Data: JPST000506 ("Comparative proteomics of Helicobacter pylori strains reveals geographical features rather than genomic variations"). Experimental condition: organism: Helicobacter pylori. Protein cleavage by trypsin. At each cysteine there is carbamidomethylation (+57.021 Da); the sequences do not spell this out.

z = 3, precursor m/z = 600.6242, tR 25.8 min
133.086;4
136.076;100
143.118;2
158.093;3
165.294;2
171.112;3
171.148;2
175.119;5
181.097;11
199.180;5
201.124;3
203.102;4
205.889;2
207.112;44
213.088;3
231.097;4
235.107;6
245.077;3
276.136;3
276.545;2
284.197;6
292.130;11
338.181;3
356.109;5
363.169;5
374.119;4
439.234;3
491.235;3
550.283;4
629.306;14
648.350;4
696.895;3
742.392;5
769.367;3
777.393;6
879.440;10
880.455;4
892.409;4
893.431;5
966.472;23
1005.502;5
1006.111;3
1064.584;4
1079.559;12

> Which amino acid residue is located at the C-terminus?
R = arginine.

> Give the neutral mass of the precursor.
Neutral mass: 1798.851 Da; formula: (m/z − 1.00728) × 3.

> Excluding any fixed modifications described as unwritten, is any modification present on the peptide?
No.

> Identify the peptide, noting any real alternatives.
AYEEDILSHIYQYR [very strong, 99%]

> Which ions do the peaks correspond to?
imm Y 136.076 | y1-NH3+ 158.093 | y1+ 175.119 | int. LS 201.124 | a2+ 207.112 | b2+ 235.107 | int. ED 245.077 | int. YQ 292.130 | y2+ 338.181 | int. EED-H2O 356.109 | int. EED 374.119 | y4+ 629.306 | y5+ 742.392 | y6+ 879.440 | y7+ 966.472 | y8+ 1079.559

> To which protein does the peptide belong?
Phosphoribosyltransferase (B0X56_04280, A0A2T6SR47, Helicobacter pylori), residues 121 to 134; number of other genes with the same peptide: 31.

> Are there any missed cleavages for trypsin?
None present.

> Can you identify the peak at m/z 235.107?
m/z 235.107 is identified as b2+, representing the first 2 residues (AY), charge 1+.

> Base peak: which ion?
The annotation at m/z 136.076 is imm Y, which stands for the immonium ion of tyrosine.